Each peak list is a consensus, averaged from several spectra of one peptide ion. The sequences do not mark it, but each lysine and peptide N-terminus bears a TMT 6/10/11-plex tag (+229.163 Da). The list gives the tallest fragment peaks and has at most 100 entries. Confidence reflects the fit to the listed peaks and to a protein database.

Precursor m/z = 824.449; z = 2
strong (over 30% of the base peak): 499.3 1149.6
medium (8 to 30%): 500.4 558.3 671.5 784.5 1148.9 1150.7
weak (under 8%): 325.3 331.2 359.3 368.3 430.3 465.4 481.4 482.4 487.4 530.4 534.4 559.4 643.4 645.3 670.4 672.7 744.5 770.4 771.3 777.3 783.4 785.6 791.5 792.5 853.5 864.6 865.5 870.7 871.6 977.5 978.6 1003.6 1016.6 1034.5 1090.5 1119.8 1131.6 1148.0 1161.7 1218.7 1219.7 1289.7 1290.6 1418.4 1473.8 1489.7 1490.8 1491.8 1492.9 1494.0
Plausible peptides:
1) EAGALLSYDPNLR [0.99]
Elemental formula: C70[13C]4H119N18[15N]O23; Monoisotopic mass: 1646.8831 Da; Matched intensity: 81%; Backbone bonds with an ion: 9 of 12; Species: Zea mays; Residues the ladder does not order: Y8-D9, P10-L12
Fragment matches: 499.3 y4 | 977.5 y8 | 1289.7 y12 | 645.3 y12^2 | 359.3 b1 | 430.3 b2 | 487.4 b3 | 558.3 b4 | 671.5 b5 | 784.5 b6 | 871.6 b7 | 1149.6 b9 | 1473.8 b12 | 482.4 y4-NH3 | 1016.6 b8-H2O | 1131.6 b9-H2O | 530.4 a4 | 500.4 y4 13C | 559.4 b4 13C | 785.6 b6 13C | 978.6 y8 13C | 1150.7 b9 13C | 1290.6 y12 13C

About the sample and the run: The sample was obtained from Zea mays. Fragmentation | CID. Expect fragment mass errors of up to 0.5 m/z.